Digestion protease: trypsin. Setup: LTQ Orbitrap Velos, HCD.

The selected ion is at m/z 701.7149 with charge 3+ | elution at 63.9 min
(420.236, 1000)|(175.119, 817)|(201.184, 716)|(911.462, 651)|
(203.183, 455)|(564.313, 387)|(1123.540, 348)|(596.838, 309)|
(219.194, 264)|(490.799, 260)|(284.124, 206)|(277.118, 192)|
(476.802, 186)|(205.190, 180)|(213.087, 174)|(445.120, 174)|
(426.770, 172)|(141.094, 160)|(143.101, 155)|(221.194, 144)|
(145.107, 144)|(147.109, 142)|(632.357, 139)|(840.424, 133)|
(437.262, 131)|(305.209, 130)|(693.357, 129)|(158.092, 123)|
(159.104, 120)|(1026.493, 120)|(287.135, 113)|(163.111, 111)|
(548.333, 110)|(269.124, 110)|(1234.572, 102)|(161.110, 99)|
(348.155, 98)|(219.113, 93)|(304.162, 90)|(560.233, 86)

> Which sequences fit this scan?
(itraq8)-DK(itraq8)QPDAFEFLER
Match confidence: very high
Not ruled out: none

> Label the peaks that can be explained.
420.24,b_1
175.12,y_1
911.46,y_7
564.31,y_4
1123.54,y_9
596.84,b_5^2
490.80,b_3^2
284.12,internal-PDA
277.12,internal-FE
213.09,internal-PD
426.77,b_2^2
632.36,b_6^2
840.42,y_6
305.21,intact tag
693.36,y_5
158.09,y_1-17
1026.49,y_8
287.14,y_2-17
1234.57,y_10-17
348.16,internal-AFE
219.11,internal-AF
304.16,y_2
560.23,internal-PDAFE

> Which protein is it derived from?
CCAAT/enhancer-binding protein zeta (Cebpz, D3ZNU1, Rattus norvegicus), residues 155 to 166.